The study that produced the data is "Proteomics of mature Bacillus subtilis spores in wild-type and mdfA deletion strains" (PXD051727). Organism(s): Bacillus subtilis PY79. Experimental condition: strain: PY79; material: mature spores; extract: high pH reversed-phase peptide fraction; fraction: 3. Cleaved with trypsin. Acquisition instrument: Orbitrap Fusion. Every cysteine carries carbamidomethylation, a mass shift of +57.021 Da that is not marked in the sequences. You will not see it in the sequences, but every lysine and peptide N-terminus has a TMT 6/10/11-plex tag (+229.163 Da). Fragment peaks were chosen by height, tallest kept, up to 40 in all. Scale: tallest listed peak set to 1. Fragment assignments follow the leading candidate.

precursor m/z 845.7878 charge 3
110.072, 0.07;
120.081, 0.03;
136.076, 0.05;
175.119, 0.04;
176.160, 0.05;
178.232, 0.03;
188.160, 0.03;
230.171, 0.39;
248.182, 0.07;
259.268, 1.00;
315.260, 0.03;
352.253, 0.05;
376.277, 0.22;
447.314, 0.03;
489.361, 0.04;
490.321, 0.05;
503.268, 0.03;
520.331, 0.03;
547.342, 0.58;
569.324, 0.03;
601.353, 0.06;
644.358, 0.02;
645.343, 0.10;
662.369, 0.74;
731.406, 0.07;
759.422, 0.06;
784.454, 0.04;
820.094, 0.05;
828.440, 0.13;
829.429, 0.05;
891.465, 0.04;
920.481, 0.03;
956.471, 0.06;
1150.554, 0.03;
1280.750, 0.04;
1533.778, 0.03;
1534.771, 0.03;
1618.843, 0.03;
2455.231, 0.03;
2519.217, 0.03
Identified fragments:
mz,ion
230.171,tag ion
376.277,y1
503.268,b3
520.331,y3
828.440,b6
Plausible peptides:
1. ASDPIDINASAAIM[Oxidation]IEASSGK (prob. 35%)
Precursor neutral mass: 2534.342 Da